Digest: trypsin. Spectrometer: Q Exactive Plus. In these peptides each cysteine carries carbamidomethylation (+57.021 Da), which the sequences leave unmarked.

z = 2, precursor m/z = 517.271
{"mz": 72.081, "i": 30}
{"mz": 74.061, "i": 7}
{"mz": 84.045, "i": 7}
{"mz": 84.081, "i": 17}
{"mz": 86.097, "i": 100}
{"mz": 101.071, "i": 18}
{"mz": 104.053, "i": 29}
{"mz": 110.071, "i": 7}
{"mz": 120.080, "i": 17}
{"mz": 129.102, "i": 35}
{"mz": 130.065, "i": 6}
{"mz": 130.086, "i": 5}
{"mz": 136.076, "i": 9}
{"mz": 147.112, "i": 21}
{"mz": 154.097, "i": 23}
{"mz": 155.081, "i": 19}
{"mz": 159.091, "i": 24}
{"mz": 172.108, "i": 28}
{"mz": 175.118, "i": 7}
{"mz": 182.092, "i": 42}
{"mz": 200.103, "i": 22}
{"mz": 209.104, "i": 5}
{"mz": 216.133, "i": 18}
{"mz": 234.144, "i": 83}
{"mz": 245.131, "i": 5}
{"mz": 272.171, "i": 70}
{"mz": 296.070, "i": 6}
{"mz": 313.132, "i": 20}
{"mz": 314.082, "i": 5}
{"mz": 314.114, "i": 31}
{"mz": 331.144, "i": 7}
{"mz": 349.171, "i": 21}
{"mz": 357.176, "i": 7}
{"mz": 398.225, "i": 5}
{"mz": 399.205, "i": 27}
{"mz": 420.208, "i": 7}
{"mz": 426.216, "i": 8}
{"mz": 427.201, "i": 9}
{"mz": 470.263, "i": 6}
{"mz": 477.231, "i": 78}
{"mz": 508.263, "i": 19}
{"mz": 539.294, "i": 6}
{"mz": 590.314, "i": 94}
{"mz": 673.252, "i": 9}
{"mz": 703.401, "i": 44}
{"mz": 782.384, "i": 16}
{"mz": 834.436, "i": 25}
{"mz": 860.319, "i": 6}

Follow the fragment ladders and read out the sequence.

The precursor's neutral mass is 1032.527 Da, given m/z 517.271 and charge 2+.

y ions in order from the C-terminus, measured from water plus a proton (19.018):
y1 147.112: +128.094 = K
y2 234.144: +87.032 = S
y3 349.171: +115.027 = D
y4 420.208: +71.037 = A
y5 477.231: +57.023 = G
y6 590.314: +113.083 = L/I
y7 703.401: +113.087 = L/I
y8 834.436: +131.035 = M
What is left from the last y ion to MH+: 199.10 = a gap that may be A + Q (this step gives no order)

b series (read from the N-terminus; start 1.007, a proton):
b2 200.103: +199.096 = a gap that may be A + Q (this step gives no order)
b3 331.144: +131.041 = M

These singly charged ions give only part of the sequence: {199.096}MLLGADSK. Mass does not tell L from I, so L stands for either.

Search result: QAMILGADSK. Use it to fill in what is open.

199.096 Da is QA, whose residues add up to 199.096.
Its calculated mass is 1032.527 Da, and the precursor gives 1032.527.

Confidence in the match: confident
Matched peaks: imm(Q-NH3) 84.045, imm(K-NH3) 84.081, imm(L/I) 86.097, a1 101.071, imm(M) 104.053, y1-H2O 129.102, y1-NH3 130.086, y1 147.112, a2 172.108, b2-H2O 182.092, b2 200.103, y2-H2O 216.133, y2 234.144, MI internal 245.131, b3-H2O 313.132, b3-NH3 314.114, b3 331.144, y3 349.171, LGAD internal 357.176, y4 420.208, b4-H2O 426.216, b4-NH3 427.201, y5 477.231, parent-H2O++ 508.263, y6 590.314, y7 703.401, b8-H2O 782.384, y8 834.436